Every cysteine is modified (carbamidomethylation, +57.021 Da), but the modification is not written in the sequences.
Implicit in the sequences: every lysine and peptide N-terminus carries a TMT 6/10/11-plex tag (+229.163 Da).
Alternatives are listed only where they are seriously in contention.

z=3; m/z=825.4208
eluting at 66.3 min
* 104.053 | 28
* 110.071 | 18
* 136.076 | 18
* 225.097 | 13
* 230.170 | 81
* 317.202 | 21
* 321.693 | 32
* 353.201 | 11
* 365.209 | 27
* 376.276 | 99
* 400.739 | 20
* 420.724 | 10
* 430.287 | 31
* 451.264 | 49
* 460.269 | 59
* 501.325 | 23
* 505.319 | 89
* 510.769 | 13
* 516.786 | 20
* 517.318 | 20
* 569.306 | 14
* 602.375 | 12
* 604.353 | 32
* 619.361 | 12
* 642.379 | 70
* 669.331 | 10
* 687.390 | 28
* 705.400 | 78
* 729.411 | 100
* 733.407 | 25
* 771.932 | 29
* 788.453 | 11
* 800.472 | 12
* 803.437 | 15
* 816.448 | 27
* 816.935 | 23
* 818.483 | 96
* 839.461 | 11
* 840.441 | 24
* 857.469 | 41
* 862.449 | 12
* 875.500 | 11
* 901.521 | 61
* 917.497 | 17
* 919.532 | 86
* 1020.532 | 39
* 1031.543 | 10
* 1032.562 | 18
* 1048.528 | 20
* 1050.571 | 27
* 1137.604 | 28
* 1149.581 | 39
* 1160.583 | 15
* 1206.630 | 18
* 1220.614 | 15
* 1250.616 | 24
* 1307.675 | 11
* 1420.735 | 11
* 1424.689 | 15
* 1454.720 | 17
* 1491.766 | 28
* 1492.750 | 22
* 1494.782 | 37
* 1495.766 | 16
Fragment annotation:
| m/z | ion |
|---|---|
| 376.276 | y1+ |
| 505.319 | y2+ |
| 642.379 | y3+ |
| 321.693 | y3++ |
| 729.411 | y4+ |
| 365.209 | y4++ |
| 857.469 | y5+ |
| 1020.532 | y6+ |
| 510.769 | y6++ |
| 1149.581 | y7+ |
| 1250.616 | y8+ |
| 669.331 | y9++ |
| 1424.689 | y10+ |
| 317.202 | b1+ |
| 430.287 | b2+ |
| 517.318 | b3+ |
| 604.353 | b4+ |
| 705.400 | b5+ |
| 818.483 | b6+ |
| 919.532 | b7+ |
| 1050.571 | b8+ |
| 1137.604 | b9+ |
| 1454.720 | b12+ |
| 839.461 | y5-H2O+ |
| 840.441 | y5-NH3+ |
| 420.724 | y5-NH3++ |
| 687.390 | b5-H2O+ |
| 800.472 | b6-H2O+ |
| 901.521 | b7-H2O+ |
| 1032.562 | b8-H2O+ |
| 1206.630 | b10-H2O+ |
| 1307.675 | b11-H2O+ |
| 225.097 | int SH |
| 104.053 | imm M |
| 110.071 | imm H |
| 136.076 | imm Y |
| 230.170 | tag ion |
Putative IDs: {"SLSSTLTMSSTEYQSHEK": 0.99}
Mods: only the fixed ones; Error: -0.3 ppm; Matched intensity: 71%; Backbone bonds with an ion: 17 of 17; Termini: one end was not made by the enzyme

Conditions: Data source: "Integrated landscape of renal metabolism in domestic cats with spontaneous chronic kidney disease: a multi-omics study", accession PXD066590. The sample material stems from Felis catus. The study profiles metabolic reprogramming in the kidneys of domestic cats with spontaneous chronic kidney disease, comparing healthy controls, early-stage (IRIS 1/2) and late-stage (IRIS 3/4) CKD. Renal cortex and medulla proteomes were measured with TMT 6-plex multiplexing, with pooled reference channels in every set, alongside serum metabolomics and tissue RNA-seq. Sample details: material: kidney medulla. Digest: trypsin. For these measurements the instrument was Orbitrap Fusion Lumos.